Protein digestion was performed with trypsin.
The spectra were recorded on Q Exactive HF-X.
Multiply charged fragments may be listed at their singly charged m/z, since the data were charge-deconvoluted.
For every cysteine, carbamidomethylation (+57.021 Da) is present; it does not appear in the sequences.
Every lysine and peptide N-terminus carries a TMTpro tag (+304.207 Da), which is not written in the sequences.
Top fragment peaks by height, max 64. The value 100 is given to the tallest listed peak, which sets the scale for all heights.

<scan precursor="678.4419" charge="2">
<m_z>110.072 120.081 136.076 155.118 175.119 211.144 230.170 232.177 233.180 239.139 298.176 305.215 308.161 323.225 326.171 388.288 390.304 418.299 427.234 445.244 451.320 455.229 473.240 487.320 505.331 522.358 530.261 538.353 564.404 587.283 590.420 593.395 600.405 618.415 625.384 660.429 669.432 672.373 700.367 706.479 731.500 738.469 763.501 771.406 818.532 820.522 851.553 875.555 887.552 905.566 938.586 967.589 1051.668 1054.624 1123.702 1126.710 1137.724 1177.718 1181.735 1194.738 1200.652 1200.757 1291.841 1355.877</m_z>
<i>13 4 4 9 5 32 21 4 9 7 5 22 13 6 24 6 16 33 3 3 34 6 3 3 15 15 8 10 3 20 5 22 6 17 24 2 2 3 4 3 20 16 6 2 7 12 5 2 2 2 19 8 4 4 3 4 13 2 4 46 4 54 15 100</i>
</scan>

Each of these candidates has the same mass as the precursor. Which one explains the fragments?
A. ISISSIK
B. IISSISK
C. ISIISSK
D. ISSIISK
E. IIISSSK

C, ISIISSK. Compare the matched b and y ions: 9 for A, 8 for B, 12 for C, 8 for D and 8 for E.

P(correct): 99%
Fragment assignments: 451.320 [y1], 538.353 [y2], 625.384 [y3], 738.469 [y4], 851.553 [y5], 938.586 [y6], 418.299 [b1], 505.331 [b2], 618.415 [b3], 731.500 [b4], 818.532 [b5], 905.566 [b6], 487.320 [b2-H2O], 600.405 [b3-H2O], 887.552 [b6-H2O], 390.304 [a1], 590.420 [a3], 669.432 [prec-H2O++], 1355.877 [prec], 305.215 [cleaved tag]